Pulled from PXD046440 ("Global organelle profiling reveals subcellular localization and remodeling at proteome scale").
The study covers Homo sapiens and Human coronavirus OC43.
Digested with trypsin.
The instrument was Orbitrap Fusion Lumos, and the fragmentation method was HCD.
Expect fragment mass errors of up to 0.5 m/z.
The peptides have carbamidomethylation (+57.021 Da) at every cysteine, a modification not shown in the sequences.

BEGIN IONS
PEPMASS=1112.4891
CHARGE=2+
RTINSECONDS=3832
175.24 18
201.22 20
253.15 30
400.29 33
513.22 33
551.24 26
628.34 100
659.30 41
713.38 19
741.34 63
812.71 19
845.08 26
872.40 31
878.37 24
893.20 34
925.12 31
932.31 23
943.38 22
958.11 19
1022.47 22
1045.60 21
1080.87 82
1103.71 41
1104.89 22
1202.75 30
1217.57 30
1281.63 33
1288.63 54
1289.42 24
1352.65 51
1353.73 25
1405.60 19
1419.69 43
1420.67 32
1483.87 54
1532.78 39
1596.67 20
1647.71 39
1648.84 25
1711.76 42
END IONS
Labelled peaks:
  175.24 y1 +R
  659.30 y5
  1022.47 y8 +TM(+15.99)D
  1281.63 y10 +CV
  1352.65 y11 +A
  1483.87 y12 +M
  1596.67 y13 +L
  1711.76 y14 +D
  925.12 y15++ +H
  513.22 b4
  628.34 b5 +D
  741.34 b6 +L
  872.40 b7 +M
  943.38 b8 +A
  1202.75 b10 +CV
  201.22 a2
  713.38 a6
  1103.71 p-H2O++
  1353.73 y11 isotope
Proposed sequence: DIFHDLMACVTM(+15.99)DNLQER
Confidence: high
Bond coverage: 9 of 17
Source protein: SLIT-ROBO Rho GTPase-activating protein 2 (SRGAP2, O75044)
Protein positions: 580-597
Neutral mass: 2222.964 Da